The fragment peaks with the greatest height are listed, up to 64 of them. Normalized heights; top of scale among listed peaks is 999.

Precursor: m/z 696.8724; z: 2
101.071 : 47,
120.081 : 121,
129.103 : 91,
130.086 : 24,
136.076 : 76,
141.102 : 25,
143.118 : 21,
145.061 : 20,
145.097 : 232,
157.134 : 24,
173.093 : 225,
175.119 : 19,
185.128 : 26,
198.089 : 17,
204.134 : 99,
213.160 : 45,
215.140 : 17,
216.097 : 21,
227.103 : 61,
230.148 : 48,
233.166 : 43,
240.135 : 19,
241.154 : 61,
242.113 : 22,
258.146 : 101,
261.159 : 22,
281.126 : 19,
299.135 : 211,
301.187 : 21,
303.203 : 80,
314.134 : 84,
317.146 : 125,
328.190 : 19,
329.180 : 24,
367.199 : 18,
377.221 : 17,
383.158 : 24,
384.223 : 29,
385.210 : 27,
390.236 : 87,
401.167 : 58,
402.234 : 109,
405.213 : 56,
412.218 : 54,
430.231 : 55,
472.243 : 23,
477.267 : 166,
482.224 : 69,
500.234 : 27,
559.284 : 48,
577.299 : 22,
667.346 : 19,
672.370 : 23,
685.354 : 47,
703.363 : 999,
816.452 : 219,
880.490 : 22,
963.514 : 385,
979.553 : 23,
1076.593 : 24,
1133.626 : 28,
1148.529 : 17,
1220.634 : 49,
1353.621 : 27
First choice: unknown
Measured neutral mass: 1391.730 Da

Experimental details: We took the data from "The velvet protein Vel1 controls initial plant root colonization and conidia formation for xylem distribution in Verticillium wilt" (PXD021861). Organism: Verticillium dahliae JR2. The study characterises the four velvet proteins of the plant-pathogenic fungus Verticillium dahliae (Vel1, Vel2, Vel3, Vos1) in development, secondary metabolism and tomato infection. For the proteomics part, GFP-tagged velvet proteins were affinity-purified from vegetative mycelium with GFP-Trap beads and compared with free GFP and wild-type controls to find interaction partners. Conditions of this sample: strain: JR2; material: mycelium; medium: potato dextrose medium; time: 72 h growth; extract: GFP-Trap affinity pull-down. For digestion, trypsin was used. Spectra were acquired on Q Exactive HF. The peak lists were processed by MaxQuant, which moves fragments of known charge to their 1+ m/z.